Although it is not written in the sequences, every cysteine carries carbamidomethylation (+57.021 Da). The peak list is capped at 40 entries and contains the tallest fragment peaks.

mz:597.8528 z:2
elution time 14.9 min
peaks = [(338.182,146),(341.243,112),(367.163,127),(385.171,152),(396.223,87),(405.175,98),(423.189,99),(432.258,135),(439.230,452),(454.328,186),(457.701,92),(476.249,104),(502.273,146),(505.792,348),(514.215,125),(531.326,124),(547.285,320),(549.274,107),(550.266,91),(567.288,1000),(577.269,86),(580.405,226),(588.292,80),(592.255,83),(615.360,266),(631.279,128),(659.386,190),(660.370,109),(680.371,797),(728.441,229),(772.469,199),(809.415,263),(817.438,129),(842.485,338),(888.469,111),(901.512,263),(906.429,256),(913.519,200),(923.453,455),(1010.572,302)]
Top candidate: ALPANLLQAQR - high, 99%
Modified residues: none
Formula: C52H91N17O15
Theoretical neutral mass: 1193.6881 Da
Precursor mass error: +2.5 ppm
Intensity explained: 22%
Bond coverage: 6 of 10
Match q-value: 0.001
Precursor neutral mass: 1193.691 Da
Peaks accounted for:
502.27,y4
615.36,y5
728.44,y6
842.49,y7
913.52,y8
1010.57,y9
505.79,y9++
396.22,internal LPAN

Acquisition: The study asks how calcium signals in hyphae of the filamentous fungus Aspergillus nidulans are passed to downstream targets. GFP- or RFP-tagged calmodulin and the calmodulin-dependent kinases CmkA, CmkB and CmkC were immunoprecipitated, and co-precipitating proteins were identified by LC-MS/MS against an untagged wild type control. This dataset holds two runs from the CmkC pull-down. Protein cleavage by trypsin. Precursors were fragmented using HCD; instrument: Q Exactive.